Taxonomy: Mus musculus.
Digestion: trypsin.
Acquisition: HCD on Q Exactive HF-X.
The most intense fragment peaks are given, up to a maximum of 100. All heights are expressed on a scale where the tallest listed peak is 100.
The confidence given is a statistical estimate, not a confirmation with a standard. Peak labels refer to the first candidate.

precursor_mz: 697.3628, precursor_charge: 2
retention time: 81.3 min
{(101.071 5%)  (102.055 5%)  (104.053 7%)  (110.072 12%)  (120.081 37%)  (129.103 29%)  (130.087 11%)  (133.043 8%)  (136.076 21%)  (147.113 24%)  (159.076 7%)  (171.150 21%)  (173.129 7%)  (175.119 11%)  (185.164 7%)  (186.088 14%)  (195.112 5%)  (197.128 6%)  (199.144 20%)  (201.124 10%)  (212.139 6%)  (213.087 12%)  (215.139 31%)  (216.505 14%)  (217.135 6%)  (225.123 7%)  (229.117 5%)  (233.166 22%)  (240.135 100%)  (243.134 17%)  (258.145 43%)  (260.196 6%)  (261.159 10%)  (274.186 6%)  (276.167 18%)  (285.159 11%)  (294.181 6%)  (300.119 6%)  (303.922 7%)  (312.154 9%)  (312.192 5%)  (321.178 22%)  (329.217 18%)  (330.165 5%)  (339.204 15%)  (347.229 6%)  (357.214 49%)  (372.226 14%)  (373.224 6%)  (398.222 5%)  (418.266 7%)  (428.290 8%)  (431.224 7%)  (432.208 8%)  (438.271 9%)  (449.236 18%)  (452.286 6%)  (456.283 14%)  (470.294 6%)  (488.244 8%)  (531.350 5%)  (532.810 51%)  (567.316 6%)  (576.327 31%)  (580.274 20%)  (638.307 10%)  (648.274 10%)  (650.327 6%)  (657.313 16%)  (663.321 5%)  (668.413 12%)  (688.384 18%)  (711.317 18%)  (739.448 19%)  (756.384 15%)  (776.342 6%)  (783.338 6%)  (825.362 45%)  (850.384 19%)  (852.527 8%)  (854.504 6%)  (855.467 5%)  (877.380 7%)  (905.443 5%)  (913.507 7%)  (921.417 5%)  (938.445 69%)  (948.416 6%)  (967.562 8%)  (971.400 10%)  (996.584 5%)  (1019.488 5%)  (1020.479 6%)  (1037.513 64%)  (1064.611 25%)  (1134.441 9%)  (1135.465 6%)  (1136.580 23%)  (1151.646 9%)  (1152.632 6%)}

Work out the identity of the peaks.
ion	m/z
b3-H2O	240.135
y8	938.445
y9	1037.513
b4	357.214
y7	825.362
b3	258.145
y1-H2O	129.103
y1	147.113
y10	1136.580
y3	321.178
internal VV-CO	171.150
internal VV	199.144
y5	580.274
y6	711.317
a4	329.217
y4	449.236
b4-H2O	339.204
b5	456.283
y1-NH3	130.087
internal TV	201.124
b5-H2O	438.271
a5	428.290
y4-NH3	432.208
b2	159.076
immonium M	104.053
internal TV-CO	173.129
y4-H2O	431.224
y9-NH3	1020.479
y8-NH3	921.417
immonium Q	101.071

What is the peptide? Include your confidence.
1. GTVVVLNMMQSSK - 99%
Probable co-eluting peptide: ELSPDIAHLASLK/2 at m/z 697.39, with b2 243.134, y2 260.196, b3 330.165, y3 347.229, y4 418.266, y5 531.350, y6 668.413, y7 739.448, y8 852.527, y9 967.562, y10 1064.611, y11 1151.646